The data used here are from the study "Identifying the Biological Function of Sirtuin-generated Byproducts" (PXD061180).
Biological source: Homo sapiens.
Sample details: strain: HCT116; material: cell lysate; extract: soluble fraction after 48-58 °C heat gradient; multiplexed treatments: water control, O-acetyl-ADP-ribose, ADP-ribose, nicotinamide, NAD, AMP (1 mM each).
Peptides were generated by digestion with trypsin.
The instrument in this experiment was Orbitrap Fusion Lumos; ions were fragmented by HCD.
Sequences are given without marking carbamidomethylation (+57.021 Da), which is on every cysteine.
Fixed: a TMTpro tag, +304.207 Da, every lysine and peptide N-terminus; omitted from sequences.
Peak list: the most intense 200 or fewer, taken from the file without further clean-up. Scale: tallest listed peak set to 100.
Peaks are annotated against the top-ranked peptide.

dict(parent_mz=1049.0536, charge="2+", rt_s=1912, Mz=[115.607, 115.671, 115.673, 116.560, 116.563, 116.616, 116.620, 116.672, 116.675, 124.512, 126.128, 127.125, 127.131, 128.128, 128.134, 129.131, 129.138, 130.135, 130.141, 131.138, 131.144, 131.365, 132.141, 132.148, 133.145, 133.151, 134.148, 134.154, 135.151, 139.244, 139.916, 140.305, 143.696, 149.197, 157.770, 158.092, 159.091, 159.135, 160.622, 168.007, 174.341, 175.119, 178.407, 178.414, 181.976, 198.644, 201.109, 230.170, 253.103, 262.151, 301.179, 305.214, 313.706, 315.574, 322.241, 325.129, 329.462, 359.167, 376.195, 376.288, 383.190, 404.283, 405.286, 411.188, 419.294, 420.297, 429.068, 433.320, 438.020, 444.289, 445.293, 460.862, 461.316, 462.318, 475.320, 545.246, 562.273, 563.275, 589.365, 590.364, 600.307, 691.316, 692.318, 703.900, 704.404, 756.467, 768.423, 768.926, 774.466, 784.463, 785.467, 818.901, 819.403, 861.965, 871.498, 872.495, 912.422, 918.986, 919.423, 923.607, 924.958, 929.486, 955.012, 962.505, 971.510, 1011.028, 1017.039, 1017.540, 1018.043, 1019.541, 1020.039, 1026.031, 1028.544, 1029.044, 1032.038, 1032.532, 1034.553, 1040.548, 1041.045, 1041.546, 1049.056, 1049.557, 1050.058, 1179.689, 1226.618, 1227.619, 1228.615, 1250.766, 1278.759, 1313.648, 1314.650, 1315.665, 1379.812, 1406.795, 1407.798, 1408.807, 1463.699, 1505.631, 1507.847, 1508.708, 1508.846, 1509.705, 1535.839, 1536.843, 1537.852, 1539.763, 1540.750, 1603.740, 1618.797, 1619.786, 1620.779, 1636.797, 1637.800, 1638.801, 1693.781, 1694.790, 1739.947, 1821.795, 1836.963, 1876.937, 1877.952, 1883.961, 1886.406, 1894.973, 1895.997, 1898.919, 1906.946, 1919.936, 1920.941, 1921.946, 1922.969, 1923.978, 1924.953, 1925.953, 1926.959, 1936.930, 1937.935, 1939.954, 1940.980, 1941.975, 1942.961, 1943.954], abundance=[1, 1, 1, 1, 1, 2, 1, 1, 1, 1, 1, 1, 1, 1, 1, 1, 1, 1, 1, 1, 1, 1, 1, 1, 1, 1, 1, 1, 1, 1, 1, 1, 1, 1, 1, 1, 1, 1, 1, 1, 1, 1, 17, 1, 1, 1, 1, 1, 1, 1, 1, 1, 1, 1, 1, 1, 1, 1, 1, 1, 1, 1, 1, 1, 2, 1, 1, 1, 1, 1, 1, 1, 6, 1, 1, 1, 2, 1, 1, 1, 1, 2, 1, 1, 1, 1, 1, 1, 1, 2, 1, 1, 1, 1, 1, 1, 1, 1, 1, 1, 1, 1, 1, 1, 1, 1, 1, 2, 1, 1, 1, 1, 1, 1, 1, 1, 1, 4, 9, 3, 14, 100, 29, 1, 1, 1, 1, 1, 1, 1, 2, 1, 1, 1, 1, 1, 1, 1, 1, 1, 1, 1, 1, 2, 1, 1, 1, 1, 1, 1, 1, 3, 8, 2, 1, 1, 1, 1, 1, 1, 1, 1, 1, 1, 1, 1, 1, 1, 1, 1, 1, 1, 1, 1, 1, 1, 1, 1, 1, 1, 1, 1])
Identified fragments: 126.13 reporter, 127.13 reporter, 127.13 reporter, 128.13 reporter, 128.13 reporter, 129.13 reporter, 129.14 reporter, 130.14 reporter, 130.14 reporter, 131.14 reporter, 131.14 reporter, 132.14 reporter, 132.15 reporter, 133.15 reporter, 133.15 reporter, 134.15 reporter, 134.15 reporter, 135.15 reporter, 158.09 y1-17, 159.09 immonium W, 175.12 y1, 262.15 y2, 305.21 cleaved tag, 359.17 y3-17, 376.20 y3, 411.19 int. PPES, 433.32 a1, 461.32 b1, 462.32 b1 isotope, 545.25 y4-17, 562.27 y4, 563.28 y4 isotope, 691.32 y5, 692.32 y5 isotope, 703.90 b10^2+, 704.40 b10^2+ isotope, 756.47 a4, 768.42 b11^2+, 784.46 b4, 785.47 b4 isotope, 818.90 y14^2+, 871.50 b5, 872.50 b5 isotope, 919.42 y7, 1040.55 precursor-17^2+, 1041.05 precursor-17^2+ isotope, 1041.55 precursor-17^2+ 2nd isotope, 1049.06 precursor^2+, 1226.62 y10, 1227.62 y10 isotope, 1228.62 y10 2nd isotope, 1313.65 y11, 1406.80 b10, 1407.80 b10 isotope, 1408.81 b10 2nd isotope, 1507.85 a11, 1508.85 a11 isotope, 1535.84 b11, 1536.84 b11 isotope, 1537.85 b11 2nd isotope, 1618.80 y14-18, 1636.80 y14
Candidate: RPPESPPIVEEWNSR (0.99)
Modifications: only the fixed ones | Formula: C87[13C]7H146N24[15N]2O28 | Monoisotopic mass: 2096.0975 Da | Error: -2.3 ppm | Share of listed intensity explained: 29% | Observed mass: 2096.093 Da | Stretches of unproven order: P2-E4, P6-I8, V9-E10